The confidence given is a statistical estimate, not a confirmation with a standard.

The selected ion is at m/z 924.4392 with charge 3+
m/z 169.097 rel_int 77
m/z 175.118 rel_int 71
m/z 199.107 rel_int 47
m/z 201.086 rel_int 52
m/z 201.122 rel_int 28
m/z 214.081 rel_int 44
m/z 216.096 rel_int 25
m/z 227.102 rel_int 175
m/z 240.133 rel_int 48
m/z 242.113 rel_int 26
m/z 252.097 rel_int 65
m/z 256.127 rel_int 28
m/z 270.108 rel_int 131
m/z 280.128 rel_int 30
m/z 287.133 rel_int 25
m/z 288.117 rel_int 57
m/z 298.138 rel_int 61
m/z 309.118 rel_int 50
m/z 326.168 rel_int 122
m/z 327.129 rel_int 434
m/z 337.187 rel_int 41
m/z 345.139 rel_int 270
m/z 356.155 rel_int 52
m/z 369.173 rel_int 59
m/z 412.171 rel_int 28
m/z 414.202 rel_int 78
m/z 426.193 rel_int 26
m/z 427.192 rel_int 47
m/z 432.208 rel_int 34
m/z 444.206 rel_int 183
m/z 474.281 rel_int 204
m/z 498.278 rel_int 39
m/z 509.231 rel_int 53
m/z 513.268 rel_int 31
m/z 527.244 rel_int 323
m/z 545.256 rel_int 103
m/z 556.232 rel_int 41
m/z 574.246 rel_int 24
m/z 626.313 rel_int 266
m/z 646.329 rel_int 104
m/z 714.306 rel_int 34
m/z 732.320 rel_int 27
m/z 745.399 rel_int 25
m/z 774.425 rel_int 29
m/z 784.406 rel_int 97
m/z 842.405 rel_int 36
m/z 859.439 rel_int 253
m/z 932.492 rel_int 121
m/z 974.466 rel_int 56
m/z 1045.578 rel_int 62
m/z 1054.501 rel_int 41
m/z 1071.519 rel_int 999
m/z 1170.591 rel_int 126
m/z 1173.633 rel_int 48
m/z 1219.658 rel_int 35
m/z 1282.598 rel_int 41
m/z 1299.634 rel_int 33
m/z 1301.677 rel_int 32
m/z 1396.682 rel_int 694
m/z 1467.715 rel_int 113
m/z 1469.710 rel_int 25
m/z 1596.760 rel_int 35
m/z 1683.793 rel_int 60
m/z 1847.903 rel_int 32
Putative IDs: {"(+42.01)-ASSGVTVSASGAASEAPEVPDNVGDWLR": "confident, 99%"}
Error: -3.2 ppm
Share of listed intensity explained: 80%
Bond coverage: 18 of 27
Observed mass: 2770.296 Da
Order not fixed by the main ion series: A1-S2, V7-A13, G24-D25, W26-L27
Fragment matches:
175.118	y1
474.281	y3
646.329	y5
745.399	y6
859.439	y7
974.466	y8
1071.519	y9
1170.591	y10
1299.634	y11
1396.682	y12
1467.715	y13
1596.760	y14
1683.793	y15
842.405	y15^2
201.086	b2
288.117	b3
345.139	b4
444.206	b5
545.256	b6
1054.501	y9-17
1282.598	y11-17
270.108	b3-18
327.129	b4-18
426.193	b5-18
527.244	b6-18
626.313	b7-18
169.097	internal AP
199.107	internal PE-28
201.122	internal VT
216.096	internal ASG
227.102	internal PE
280.128	internal EAP-18
287.133	internal ASGA
298.138	internal EAP
326.168	internal PEV

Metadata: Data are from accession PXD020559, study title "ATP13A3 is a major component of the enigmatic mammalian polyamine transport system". The sample derives from Cricetulus griseus. Sample conditions: strain: CHO cells; material: cells; extract: membrane fraction. The enzyme used for digestion was trypsin. Note that the instrument was Q Exactive HF. Fragments with a clear isotope pattern were recalculated as singly charged ions.